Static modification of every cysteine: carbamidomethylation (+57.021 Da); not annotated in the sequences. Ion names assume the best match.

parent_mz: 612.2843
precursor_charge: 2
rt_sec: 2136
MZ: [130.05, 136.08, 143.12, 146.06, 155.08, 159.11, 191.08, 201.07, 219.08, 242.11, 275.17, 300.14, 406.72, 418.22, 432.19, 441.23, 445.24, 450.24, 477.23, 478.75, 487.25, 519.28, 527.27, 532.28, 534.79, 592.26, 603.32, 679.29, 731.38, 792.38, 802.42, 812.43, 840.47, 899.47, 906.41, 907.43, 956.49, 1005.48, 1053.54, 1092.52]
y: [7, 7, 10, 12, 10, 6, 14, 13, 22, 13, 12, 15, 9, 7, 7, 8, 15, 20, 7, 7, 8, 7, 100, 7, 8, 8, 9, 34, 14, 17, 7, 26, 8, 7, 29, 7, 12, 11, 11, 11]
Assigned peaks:
275.17 y2
477.23 y4
592.26 y5
679.29 y6
792.38 y7
906.41 y8
1005.48 y9
1092.52 y10
219.08 b2
432.19 b4
130.05 y1-NH3
201.07 b2-H2O
300.14 b3-H2O
191.08 a2
Putative peptide: MSVNLSDSDKQ (99%)
Modified residues: none
Formula: C48H82N14O21S
Monoisotopic mass: 1222.5500 Da
Explained intensity: 37%
Cleavages seen: 8 of 10
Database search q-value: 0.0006
Protein: Gremlin-2 (Grem2, O88273)
Species: Mus musculus
Observed mass: 1222.554 Da

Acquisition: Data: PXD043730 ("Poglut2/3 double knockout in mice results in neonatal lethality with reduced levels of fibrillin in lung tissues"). Source organism: Mus musculus. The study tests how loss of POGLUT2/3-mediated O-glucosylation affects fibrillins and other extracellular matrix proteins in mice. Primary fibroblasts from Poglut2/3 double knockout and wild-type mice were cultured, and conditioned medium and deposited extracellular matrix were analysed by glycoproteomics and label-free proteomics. Digestion protease: trypsin. Spectra were recorded on Q Exactive using HCD fragmentation.